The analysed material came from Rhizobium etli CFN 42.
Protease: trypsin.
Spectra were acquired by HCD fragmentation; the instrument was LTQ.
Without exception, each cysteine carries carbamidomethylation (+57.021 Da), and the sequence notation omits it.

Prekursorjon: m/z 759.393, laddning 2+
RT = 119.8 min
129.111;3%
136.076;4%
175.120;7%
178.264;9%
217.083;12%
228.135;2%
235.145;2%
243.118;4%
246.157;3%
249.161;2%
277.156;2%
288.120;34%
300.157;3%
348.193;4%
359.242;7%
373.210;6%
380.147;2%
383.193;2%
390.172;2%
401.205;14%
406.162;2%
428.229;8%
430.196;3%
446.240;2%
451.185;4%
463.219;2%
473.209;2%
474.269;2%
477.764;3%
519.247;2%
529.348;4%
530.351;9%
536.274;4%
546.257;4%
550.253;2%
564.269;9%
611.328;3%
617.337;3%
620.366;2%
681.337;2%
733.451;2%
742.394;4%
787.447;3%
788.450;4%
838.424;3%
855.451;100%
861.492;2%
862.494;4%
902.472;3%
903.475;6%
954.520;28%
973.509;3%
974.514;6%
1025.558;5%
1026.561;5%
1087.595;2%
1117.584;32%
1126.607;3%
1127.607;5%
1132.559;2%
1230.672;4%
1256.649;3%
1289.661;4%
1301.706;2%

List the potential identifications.
TDALYVPFHDAIR (prob. 0.99)

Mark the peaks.
855.451 is y7 | 288.120 is b3 | 1117.584 is y9 | 954.520 is y8 | 401.205 is b4 | 217.083 is b2 | 564.269 is b5 | 428.229 is y7++ | 359.242 is y3 | 175.120 is y1 | 373.210 is a4 | 1230.672 is y10 | 348.193 is int(ALY) | 536.274 is a5 | 136.076 is imm Y | 546.257 is b5-H2O | 477.764 is y8++ | 300.157 is int(DAL) | 838.424 is y7-NH3 | 611.328 is y5 | 1301.706 is y11 | 681.337 is int(PFHDAI) | 277.156 is int(LY) | 463.219 is int(DALY) | 474.269 is y4 | 383.193 is b4-H2O | 249.161 is int(LY-CO)

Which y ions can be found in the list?
y1, y3, y4, y5, y7, y8, y9, y10 and y11.

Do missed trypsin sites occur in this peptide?
Missed sites: 0.

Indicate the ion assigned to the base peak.
Identity of m/z 855.451: y7 - the last 7 residues (PFHDAIR), charge 1+.